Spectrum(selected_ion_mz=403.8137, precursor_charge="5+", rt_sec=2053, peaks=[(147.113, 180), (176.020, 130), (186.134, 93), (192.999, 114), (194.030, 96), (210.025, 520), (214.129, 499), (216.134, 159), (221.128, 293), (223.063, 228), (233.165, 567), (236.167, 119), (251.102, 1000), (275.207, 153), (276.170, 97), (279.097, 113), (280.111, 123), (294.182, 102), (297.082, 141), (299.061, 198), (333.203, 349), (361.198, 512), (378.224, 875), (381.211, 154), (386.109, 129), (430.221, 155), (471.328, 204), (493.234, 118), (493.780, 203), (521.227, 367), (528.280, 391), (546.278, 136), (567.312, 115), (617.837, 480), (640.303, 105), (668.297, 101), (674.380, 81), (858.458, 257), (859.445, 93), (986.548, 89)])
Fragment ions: y1 +K = 147.113, y2 +K = 275.207, y4 +PV = 471.328, y4^2+ = 236.167, y7 +EEE = 858.458, y8 +K = 986.548, y8^2+ = 493.780, y9^2+ +F = 567.312, y10^2+ +T = 617.837, y11^2+ +I = 674.380, b2 +RG = 214.129, b3 +F = 361.198, b4 +C[Carbamidomethyl] = 521.227, b5 +F = 668.297, a2 = 186.134, a3 = 333.203, a4 = 493.234, a5 = 640.303
Putative peptide: RGFC[Carbamidomethyl]FITFKEEEPVKK (secure, 99%)
Modifications: carbamidomethylation on C4; Chemical formula: C93H143N23O25S; Monoisotopic mass: 2014.0346 Da; Error: -1.2 ppm; Source protein: Heterogeneous nuclear ribonucleoprotein D0 (HNRNPD, Q14103); Residues: 223-238; Precursor neutral mass: 2014.032 Da; Order not shown by the fragments: R1-G2, P13-V14

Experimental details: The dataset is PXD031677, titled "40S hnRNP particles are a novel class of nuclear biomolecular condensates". This one is from Homo sapiens. Peptides were produced with trypsin as the protease.